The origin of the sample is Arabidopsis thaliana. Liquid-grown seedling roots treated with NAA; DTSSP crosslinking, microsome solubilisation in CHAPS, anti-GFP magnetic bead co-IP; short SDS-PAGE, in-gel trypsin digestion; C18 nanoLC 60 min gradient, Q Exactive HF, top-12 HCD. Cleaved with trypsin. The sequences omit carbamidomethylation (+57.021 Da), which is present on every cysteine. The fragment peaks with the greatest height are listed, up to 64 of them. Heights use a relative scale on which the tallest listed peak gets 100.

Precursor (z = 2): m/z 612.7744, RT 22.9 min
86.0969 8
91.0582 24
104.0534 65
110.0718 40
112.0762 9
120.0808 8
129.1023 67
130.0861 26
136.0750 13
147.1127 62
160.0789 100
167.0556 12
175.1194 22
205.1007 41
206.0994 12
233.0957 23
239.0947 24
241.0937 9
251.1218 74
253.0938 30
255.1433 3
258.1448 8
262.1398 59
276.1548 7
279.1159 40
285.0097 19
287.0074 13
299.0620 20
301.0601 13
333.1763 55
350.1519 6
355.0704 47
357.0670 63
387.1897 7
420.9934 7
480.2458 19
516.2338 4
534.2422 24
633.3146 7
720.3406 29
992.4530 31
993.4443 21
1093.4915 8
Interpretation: MTGSQSVEEEK
Probability correct: 0.99
Elemental formula: C48H81N13O22S | Mass error: +0.2 ppm | Share of listed intensity explained: 35% | Bonds covered: 7 of 10 | Protein: Protein RETICULATA-RELATED 2, chloroplastic (RER2, Q9C9Z3) | Protein positions: 315-325 | Taxon: Arabidopsis thaliana | Precursor neutral mass: 1223.534 Da | Order not fixed by the main ion series: G3-Q5
Fragment ions:
* 104.0534 = imm M
* 129.1023 = y1-H2O
* 130.0861 = y1-NH3
* 147.1127 = y1
* 205.1007 = a2
* 233.0957 = b2
* 258.1448 = y2-H2O
* 276.1548 = y2
* 387.1897 = y3-H2O
* 516.2338 = y4-H2O
* 534.2422 = y4
* 633.3146 = y5
* 720.3406 = y6
* 992.4530 = y9
* 1093.4915 = y10